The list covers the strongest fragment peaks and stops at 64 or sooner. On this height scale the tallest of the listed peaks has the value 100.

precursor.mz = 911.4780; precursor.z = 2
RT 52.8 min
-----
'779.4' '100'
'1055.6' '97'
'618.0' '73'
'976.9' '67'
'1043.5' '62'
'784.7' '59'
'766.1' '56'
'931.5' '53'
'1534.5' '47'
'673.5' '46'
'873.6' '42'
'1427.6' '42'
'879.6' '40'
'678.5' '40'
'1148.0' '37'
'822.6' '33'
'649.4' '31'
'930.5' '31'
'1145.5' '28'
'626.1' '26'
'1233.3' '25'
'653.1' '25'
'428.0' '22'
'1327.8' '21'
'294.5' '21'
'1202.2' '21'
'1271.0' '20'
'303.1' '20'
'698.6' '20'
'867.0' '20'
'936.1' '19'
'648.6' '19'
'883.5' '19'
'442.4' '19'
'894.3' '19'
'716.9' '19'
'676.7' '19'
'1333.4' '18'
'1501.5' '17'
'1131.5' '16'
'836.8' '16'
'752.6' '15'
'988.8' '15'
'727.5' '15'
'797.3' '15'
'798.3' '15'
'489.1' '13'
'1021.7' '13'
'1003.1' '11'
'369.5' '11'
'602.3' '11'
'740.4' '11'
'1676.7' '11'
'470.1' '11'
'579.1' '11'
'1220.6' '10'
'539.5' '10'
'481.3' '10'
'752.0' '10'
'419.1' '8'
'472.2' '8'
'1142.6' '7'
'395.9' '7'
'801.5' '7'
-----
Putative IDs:
1) TFM[+15.9949]VGNIIEQALEGGVK	0.99
PTMs: oxidation on M3 | Molecular formula: C80H132N20O26S | Calculated monoisotopic mass: 1820.9342 Da | Precursor mass error: +4.0 ppm | Explained intensity: 21% | Neutral mass: 1820.941 Da | Cleavage: one end was not made by the enzyme | Order taken from the database: T1-V4, G5-N6, E13-G14, G15-K17
Fragment annotation: {"303.1": "y3", "489.1": "y5", "602.3": "y6", "673.5": "y7", "801.5": "y8", "930.5": "y9", "1043.5": "y10", "579.1": "y11++", "1327.8": "y13", "779.4": "b7", "1220.6": "b11", "472.2": "y5-NH3", "1131.5": "b10-H2O"}

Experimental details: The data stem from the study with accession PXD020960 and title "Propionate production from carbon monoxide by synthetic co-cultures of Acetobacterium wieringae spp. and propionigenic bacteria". The study covers Acetobacterium wieringae and Anaerotignum neopropionicum DSM 3847. Recorded for this sample: strain: Acetobacterium wieringae strain JM + Anaerotignum neopropionicum DSM 3847; material: cell pellet; treatment: carbon monoxide with 20 mM acetate; medium: basal medium with 1 mM formate, 0.1 g/L yeast extract, 20 mM acetate, CO/N2/CO2 (50:30:20) headspace; time: day 4; extract: SDS lysate, in-gel trypsin digest; fraction: gel slice 1. Peptides were produced with trypsin as the protease. Instrument: LTQ Orbitrap, CID. Fragment m/z values are accurate only to about 0.5.